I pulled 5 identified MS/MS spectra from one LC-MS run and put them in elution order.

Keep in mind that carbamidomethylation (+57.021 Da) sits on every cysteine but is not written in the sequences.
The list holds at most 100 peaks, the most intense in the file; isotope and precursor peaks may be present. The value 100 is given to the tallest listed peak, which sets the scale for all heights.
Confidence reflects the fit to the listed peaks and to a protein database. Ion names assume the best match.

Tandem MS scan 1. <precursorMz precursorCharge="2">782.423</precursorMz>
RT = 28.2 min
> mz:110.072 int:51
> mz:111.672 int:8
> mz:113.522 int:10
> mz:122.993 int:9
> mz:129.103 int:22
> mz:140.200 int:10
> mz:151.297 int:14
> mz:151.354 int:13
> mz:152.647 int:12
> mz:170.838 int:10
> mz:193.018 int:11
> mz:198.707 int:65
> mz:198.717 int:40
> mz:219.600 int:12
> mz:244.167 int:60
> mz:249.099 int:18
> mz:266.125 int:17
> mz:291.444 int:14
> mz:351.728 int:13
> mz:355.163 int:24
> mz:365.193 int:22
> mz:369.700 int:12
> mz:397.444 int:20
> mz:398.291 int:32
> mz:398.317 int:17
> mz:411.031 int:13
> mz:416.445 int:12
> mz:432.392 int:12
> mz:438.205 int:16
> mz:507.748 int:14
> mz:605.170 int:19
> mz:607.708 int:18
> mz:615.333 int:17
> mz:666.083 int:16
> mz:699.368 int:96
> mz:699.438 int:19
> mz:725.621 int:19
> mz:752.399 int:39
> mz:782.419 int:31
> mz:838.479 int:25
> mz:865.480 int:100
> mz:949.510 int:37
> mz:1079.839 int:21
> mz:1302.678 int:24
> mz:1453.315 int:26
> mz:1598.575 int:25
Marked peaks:
| m/z | ion |
|---|---|
| 244.167 | y2+ |
| 699.368 | y7+ |
| 949.510 | y9+ |
| 266.125 | b2+ |
| 365.193 | b3+ |
| 615.333 | b5+ |
| 752.399 | b6+ |
| 865.480 | b7+ |
| 129.103 | y1-H2O+ |
| 249.099 | b2-NH3+ |
| 1302.678 | b12-H2O+ |
| 782.419 | parent++ |
| 355.163 | internal-PEGA |
| 110.072 | imm(H) |
Potential peptides:
* HQVHLHIPEGATPK: 90%
Calculated mass: 1562.8318 Da

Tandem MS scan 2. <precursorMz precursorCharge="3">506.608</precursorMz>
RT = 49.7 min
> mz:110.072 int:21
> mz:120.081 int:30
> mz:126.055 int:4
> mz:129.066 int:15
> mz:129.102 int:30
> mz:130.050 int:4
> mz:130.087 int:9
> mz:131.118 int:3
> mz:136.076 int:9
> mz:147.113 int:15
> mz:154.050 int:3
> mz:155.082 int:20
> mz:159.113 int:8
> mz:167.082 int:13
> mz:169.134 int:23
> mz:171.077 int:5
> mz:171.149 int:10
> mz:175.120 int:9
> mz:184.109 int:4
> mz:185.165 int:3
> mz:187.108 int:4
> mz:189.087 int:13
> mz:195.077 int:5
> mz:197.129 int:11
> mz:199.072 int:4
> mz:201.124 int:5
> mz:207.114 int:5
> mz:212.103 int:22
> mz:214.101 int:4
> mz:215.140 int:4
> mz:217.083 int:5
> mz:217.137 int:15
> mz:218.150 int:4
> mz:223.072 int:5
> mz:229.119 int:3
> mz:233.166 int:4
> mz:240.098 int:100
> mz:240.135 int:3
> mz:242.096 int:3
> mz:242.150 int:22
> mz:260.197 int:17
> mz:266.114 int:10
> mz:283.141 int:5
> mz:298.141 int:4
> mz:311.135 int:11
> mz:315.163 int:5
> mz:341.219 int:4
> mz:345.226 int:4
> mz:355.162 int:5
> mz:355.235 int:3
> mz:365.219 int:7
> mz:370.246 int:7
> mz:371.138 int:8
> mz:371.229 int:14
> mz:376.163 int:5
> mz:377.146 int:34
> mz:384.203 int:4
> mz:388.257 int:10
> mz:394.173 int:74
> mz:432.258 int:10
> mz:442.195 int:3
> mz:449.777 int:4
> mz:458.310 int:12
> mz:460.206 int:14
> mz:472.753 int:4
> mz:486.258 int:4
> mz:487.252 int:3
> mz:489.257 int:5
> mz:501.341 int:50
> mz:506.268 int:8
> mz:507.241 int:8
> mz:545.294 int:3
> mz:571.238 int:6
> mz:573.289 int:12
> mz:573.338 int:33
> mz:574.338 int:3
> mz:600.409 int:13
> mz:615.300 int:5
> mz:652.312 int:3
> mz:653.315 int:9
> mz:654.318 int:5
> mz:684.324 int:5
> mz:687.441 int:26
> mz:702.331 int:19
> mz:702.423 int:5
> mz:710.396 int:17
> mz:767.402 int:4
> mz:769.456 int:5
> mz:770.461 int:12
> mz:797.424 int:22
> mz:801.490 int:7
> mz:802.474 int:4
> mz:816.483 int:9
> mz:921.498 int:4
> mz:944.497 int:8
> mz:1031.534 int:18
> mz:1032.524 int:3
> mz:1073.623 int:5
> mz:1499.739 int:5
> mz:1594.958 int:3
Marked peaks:
| m/z | ion |
|---|---|
| 147.113 | y1+ |
| 260.197 | y2+ |
| 388.257 | y3+ |
| 501.341 | y4+ |
| 600.409 | y5+ |
| 687.441 | y6+ |
| 816.483 | y7+ |
| 217.083 | b2+ |
| 460.206 | b4+ |
| 573.289 | b5+ |
| 702.331 | b6+ |
| 129.102 | y1-H2O+ |
| 130.087 | y1-NH3+ |
| 370.246 | y3-H2O+ |
| 371.229 | y3-NH3+ |
| 199.072 | b2-H2O+ |
| 442.195 | b4-H2O+ |
| 684.324 | b6-H2O+ |
| 189.087 | a2+ |
| 545.294 | a5+ |
| 341.219 | internal-VLQ |
| 355.235 | internal-LQL |
| 486.258 | internal-EKDL |
Potential peptides:
* SEKDLEESVLQLK: 99%
Calculated mass: 1516.7985 Da
Likely interfering peptide: QMQVSFSHDLLGR [z=3] - y1+ 175.120, y3+ 345.226, y4+ 458.310, y5+ 573.338, y6+ 710.396, y7+ 797.424, y8+ 944.497, y9+ 1031.534

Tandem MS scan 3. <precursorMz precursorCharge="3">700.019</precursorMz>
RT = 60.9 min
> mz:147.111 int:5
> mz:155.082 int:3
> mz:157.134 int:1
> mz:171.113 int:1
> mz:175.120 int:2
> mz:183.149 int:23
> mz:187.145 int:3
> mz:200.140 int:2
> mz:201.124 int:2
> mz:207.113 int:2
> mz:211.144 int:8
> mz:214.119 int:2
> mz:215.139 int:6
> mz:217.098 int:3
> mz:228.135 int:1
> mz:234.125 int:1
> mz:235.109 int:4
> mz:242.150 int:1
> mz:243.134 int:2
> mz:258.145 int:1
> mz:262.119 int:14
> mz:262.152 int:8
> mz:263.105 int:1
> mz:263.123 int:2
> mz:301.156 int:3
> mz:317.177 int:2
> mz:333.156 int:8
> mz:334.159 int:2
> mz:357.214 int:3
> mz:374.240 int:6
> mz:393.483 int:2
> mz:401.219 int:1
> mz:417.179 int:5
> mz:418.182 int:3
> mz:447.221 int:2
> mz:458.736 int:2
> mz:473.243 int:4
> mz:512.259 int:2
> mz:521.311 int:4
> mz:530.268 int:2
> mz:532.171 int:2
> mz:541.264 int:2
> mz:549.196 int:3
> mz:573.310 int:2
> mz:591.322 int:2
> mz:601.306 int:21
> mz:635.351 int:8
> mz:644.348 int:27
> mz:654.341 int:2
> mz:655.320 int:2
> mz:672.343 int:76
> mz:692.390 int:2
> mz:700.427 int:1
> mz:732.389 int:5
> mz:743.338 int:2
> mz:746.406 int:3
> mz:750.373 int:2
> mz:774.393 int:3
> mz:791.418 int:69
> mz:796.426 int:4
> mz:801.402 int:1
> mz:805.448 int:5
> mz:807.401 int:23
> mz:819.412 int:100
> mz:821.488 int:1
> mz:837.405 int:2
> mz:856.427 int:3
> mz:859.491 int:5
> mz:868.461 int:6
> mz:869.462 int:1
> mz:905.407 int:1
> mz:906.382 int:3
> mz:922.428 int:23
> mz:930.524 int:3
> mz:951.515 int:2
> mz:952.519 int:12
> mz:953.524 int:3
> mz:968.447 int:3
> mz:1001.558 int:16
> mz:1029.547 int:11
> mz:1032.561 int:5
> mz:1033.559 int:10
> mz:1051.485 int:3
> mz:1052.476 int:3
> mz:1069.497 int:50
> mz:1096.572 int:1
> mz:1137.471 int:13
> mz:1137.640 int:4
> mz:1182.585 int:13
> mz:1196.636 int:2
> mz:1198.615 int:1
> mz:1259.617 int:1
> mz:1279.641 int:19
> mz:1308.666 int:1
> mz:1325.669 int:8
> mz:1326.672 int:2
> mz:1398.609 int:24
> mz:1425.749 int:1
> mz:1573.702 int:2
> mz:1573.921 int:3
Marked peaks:
| m/z | ion |
|---|---|
| 147.111 | y1+ |
| 374.240 | y3+ |
| 521.311 | y4+ |
| 635.351 | y5+ |
| 750.373 | y6+ |
| 807.401 | y7+ |
| 922.428 | y8+ |
| 1069.497 | y9+ |
| 1182.585 | y10+ |
| 1279.641 | y11+ |
| 530.268 | b5+ |
| 601.306 | b6+ |
| 301.156 | b6++ |
| 672.343 | b7+ |
| 819.412 | b8+ |
| 458.736 | b9++ |
| 1029.547 | b10+ |
| 357.214 | y3-NH3+ |
| 905.407 | y8-NH3+ |
| 1051.485 | y9-H2O+ |
| 512.259 | b5-H2O+ |
| 655.320 | b7-NH3+ |
| 801.402 | b8-H2O+ |
| 573.310 | a6+ |
| 644.348 | a7+ |
| 791.418 | a8+ |
| 1001.558 | a10+ |
| 183.149 | internal-PI-CO |
| 200.140 | internal-NI-CO |
| 211.144 | internal-PI |
| 228.135 | internal-NI |
| 234.125 | internal-NF-CO |
| 262.119 | internal-NF |
| 263.105 | internal-FD |
| 473.243 | internal-PIFD |
| 263.123 | internal-NF isotope |
Potential peptides:
* RNASTAAFPIFDGDNFNIK: 99%
Calculated mass: 2097.0280 Da
Likely interfering peptide: FSFSALTVVGDQK [z=2] - b2+ 235.109, y4+ 447.221, y7+ 746.406, y8+ 859.491, y9+ 930.524, b9+ 952.519

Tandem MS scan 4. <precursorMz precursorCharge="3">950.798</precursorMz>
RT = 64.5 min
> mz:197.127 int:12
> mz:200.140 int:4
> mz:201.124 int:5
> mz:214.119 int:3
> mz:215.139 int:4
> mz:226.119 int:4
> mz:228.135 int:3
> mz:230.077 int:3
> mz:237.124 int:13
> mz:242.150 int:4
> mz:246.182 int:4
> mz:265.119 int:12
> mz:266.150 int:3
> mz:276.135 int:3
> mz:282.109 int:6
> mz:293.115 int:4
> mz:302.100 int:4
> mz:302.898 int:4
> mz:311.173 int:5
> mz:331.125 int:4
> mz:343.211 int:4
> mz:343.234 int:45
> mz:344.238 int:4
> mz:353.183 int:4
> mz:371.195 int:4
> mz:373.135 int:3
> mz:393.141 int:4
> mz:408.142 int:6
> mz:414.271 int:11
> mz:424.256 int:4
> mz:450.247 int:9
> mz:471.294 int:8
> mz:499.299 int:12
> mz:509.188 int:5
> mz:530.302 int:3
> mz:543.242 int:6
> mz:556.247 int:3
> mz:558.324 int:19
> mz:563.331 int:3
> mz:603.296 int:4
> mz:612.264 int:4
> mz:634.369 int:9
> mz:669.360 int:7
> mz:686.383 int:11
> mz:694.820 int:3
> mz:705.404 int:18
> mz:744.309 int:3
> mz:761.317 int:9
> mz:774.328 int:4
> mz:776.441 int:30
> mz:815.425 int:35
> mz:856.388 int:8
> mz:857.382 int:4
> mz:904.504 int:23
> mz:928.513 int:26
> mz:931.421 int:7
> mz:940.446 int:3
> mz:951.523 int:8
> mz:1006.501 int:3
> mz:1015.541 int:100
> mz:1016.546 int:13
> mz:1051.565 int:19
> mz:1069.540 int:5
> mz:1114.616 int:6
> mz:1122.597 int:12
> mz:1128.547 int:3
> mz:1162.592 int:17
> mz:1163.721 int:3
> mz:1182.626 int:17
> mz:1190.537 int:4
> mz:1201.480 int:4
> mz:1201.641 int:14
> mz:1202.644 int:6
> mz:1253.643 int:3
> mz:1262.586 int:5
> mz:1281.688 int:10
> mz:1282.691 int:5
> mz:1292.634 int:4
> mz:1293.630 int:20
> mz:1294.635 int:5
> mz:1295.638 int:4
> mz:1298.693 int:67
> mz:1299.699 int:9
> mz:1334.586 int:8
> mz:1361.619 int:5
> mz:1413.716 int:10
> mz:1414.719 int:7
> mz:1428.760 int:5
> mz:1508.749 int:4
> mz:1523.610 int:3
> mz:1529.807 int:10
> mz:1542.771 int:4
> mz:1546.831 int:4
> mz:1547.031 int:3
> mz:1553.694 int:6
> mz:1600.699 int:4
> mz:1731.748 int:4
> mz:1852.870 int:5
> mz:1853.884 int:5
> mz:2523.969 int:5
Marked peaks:
| m/z | ion |
|---|---|
| 246.182 | y2+ |
| 343.234 | y3+ |
| 414.271 | y4+ |
| 471.294 | y5+ |
| 558.324 | y6+ |
| 686.383 | y7+ |
| 815.425 | y8+ |
| 928.513 | y9+ |
| 1015.541 | y10+ |
| 1114.616 | y11+ |
| 1201.641 | y12+ |
| 1298.693 | y13+ |
| 1413.716 | y14+ |
| 1542.771 | y15+ |
| 242.150 | b3+ |
| 543.242 | b6+ |
| 761.317 | b8+ |
| 931.421 | b10+ |
| 669.360 | y7-NH3+ |
| 856.388 | b9-H2O+ |
| 197.127 | internal-PV |
| 201.124 | internal-SI |
| 215.139 | internal-LT |
| 226.119 | internal-GAP |
| 237.124 | internal-TY-CO |
| 265.119 | internal-TY |
| 293.115 | internal-YE |
| 302.100 | internal-DGE |
| 353.183 | internal-LEQ-H2O |
| 371.195 | internal-LEQ |
| 373.135 | internal-ADGE |
| 408.142 | internal-YED |
| 509.188 | internal-TYED |
| 344.238 | y3+ isotope |
| 1016.546 | y10+ isotope |
| 1202.644 | y12+ isotope |
| 1299.699 | y13+ isotope |
| 1414.719 | y14+ isotope |
Potential peptides:
* AVADGEMSIGLTYEDPSVSLEQSGAPVK: 99%
Calculated mass: 2849.3641 Da
Likely interfering peptide: ATINDGQYHPVDSSDMAFQAAAIGAFR [z=3] - y4+ 450.247, y5+ 563.331, y6+ 634.369, y7+ 705.404, y8+ 776.441, y9+ 904.504, y10+ 1051.565, y12+ 1253.643, b15+ 1600.699, y18+ 1853.884

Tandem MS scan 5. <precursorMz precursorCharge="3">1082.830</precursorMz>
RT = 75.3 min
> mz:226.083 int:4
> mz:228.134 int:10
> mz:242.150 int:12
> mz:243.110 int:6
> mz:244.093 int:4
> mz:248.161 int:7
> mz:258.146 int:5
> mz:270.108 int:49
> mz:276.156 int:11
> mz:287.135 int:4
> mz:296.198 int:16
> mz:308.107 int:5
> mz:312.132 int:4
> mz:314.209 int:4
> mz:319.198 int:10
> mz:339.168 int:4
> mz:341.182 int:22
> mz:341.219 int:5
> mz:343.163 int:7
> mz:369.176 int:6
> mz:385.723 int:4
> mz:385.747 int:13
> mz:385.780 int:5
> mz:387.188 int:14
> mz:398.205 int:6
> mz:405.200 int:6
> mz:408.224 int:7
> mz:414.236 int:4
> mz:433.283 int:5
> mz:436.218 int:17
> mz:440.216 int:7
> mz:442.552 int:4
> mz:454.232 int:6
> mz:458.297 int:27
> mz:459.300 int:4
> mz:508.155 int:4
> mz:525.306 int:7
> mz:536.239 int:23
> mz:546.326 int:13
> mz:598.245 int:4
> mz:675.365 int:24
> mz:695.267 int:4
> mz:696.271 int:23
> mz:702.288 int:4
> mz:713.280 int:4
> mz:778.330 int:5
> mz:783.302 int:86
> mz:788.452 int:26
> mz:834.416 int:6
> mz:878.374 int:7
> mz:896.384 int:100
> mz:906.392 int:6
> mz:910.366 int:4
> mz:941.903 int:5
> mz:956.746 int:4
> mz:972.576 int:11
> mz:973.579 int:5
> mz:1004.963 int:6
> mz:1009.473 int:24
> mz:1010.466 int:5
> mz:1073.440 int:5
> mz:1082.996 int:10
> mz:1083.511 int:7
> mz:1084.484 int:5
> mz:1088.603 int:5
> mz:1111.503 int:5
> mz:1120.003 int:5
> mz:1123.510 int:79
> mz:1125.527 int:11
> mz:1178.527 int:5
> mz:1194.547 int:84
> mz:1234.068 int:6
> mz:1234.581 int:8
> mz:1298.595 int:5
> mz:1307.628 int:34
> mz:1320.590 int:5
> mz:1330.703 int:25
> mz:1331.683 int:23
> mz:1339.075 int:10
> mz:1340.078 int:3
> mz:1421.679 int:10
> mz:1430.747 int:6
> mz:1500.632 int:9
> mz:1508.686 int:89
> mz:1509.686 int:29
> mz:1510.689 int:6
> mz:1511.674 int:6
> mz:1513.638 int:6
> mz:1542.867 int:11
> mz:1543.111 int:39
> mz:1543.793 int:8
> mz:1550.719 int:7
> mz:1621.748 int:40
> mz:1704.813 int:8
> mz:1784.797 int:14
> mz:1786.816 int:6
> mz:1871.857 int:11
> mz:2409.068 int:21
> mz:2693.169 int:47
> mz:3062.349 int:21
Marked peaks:
| m/z | ion |
|---|---|
| 276.156 | y2+ |
| 405.200 | y3+ |
| 536.239 | y4+ |
| 696.271 | y5+ |
| 783.302 | y6+ |
| 896.384 | y7+ |
| 1009.473 | y8+ |
| 1123.510 | y9+ |
| 1194.547 | y10+ |
| 1307.628 | y11+ |
| 1421.679 | y12+ |
| 1550.719 | y13+ |
| 1621.748 | y14+ |
| 1871.857 | y16+ |
| 1004.963 | y17++ |
| 3062.349 | y28+ |
| 242.150 | b3+ |
| 454.232 | b5+ |
| 258.146 | y2-H2O+ |
| 387.188 | y3-H2O+ |
| 878.374 | y7-H2O+ |
| 1339.075 | y24-NH3++ |
| 436.218 | b5-H2O+ |
| 226.083 | internal-EN-H2O |
| 228.134 | internal-IN |
| 244.093 | internal-EN |
| 270.108 | internal-GPD |
| 341.219 | internal-NIL |
| 343.163 | internal-IND |
| 369.176 | internal-GPDV |
| 508.155 | internal-SCME |
| 598.245 | internal-PDVGND |
Potential peptides:
* AIGPDVGNDGINDHSYAENLANILSCMEEK: 98%
Calculated mass: 3245.4605 Da
Likely interfering peptide: LSLFCNVDQDAIIENLTAK [z=2] - b3+ 314.209, y3+ 319.198, y5+ 546.326, y6+ 675.365, y7+ 788.452, b7+ 834.416, y9+ 972.576, y14+ 1543.793

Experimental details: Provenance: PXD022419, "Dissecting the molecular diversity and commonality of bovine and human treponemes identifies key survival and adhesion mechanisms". Recorded for this sample: organism: Treponema phagedenis; material: cell pellet. Protease: trypsin. Analysis was carried out on Q Exactive.